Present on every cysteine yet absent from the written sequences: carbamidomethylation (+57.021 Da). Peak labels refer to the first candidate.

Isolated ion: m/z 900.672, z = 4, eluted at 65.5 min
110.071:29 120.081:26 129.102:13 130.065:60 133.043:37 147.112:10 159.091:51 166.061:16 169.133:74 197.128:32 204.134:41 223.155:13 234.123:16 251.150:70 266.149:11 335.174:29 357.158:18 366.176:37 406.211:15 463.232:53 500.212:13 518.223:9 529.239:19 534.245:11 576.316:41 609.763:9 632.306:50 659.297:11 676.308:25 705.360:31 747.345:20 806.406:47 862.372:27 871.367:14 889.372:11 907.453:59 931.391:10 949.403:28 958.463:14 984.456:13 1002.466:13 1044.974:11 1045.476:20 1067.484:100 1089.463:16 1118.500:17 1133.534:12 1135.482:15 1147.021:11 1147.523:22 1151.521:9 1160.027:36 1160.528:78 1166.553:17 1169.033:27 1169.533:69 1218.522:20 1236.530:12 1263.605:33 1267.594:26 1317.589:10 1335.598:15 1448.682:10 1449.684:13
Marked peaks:
147.112	y1+ +K
204.134	y2+ +G
335.174	y3+ +M
406.211	y4+ +A
463.232	y5+ +G
576.316	y6+ +L
705.360	y7+ +E
806.406	y8+ +T
907.453	y9+ +T
1067.484	y10+ +C
534.245	y10++
1166.553	y11+ +V
1263.605	y12+ +P
632.306	y12++
251.150	b2+ +LH
366.176	b3+ +D
529.239	b4+ +Y
676.308	b5+ +F
747.345	b6+ +A
862.372	b7+ +D
949.403	b8+ +S
1135.482	b9+ +W
1236.530	b10+ +T
1335.598	b11+ +V
1448.682	b12+ +L
1044.974	b18++
1118.500	b19++ +F
1169.033	b20++ +T
129.102	y1-H2O+
931.391	b8-H2O+
1218.522	b10-H2O+
609.763	b10-H2O++
1317.589	b11-H2O+
659.297	b11-H2O++
1160.027	b20-H2O++
223.155	a2+
169.133	int. PV-CO
197.128	int. PV
357.158	int. PVC
518.223	int. PGDFT
110.071	imm. H
120.081	imm. F
133.043	imm. C(cam)
159.091	imm. W
1045.476	b18++ isotope
1160.528	b20-H2O++ isotope
1169.533	b20++ isotope
1449.684	b12+ isotope
Putative peptide: LHDYFADSWTVLFSHPGDFTPVCTTELGAMGK
Assignment confidence: 0.99
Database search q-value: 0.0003
Measured neutral mass: 3598.659 Da
Residues the ladder does not order: L1-H2, F13-D18

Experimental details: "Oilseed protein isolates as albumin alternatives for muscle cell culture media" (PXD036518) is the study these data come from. Proteins were proteolysed with trypsin. The instrument was Orbitrap Exploris 480, and the fragmentation method was HCD.